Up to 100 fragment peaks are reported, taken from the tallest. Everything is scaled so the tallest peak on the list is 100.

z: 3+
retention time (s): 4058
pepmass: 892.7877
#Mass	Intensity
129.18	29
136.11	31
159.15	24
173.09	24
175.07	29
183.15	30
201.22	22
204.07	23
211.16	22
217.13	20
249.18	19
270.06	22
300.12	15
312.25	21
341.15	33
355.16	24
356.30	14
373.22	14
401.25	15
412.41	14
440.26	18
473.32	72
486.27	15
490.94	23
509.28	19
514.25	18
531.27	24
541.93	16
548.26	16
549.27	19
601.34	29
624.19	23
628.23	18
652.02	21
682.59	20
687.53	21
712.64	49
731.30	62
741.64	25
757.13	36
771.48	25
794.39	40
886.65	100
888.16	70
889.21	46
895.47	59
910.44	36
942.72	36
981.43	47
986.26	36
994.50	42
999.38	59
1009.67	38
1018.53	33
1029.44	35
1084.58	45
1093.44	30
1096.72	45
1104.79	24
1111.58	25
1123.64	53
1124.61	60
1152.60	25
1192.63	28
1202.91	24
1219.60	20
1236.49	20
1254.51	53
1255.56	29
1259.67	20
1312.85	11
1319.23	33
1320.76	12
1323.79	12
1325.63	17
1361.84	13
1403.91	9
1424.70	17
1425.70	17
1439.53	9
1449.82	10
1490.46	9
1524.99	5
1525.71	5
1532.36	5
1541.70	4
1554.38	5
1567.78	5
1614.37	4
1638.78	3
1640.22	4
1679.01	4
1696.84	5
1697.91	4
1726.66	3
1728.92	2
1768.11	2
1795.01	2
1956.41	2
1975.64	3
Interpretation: DLSGIHTTDAITSLSALHQSQPMPR, probability 0.90
Formula: C113H186N34O39S
Theoretical neutral mass: 2675.3337 Da
Intensity explained: 21%
Backbone bonds with an ion: 13 of 24
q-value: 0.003
Source protein: Protein piccolo (Pclo, Q9QYX7)
Annotation: 175.07: y_1 +R | 628.23: y_5 | 490.94: y_8 2+ +HQS | 1093.44: y_9 +L | 652.02: y_18 3+ | 731.30: y_20 3+ +HT | 1152.60: y_21 2+ +I | 373.22: b_4 | 486.27: b_5 +I | 312.25: b_6 2+ +H | 1124.61: b_11 | 1312.85: b_13 +TS | 757.13: b_15 2+ +LS | 1696.84: b_17 +AL | 981.43: b_19 2+ +HQ | 1202.91: b_23 2+ | 211.16: b_2-H2O | 355.16: b_4-H2O | 1679.01: b_17-H2O | 201.22: a_2 | 1697.91: b_17 M+1

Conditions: In terms of species, the sample is from Mus musculus. The peptides come from proteins digested with trypsin. The fragmentation method was HCD, and the measurements were made on Orbitrap Fusion. The fragment scans are low resolution (about ±0.5 m/z).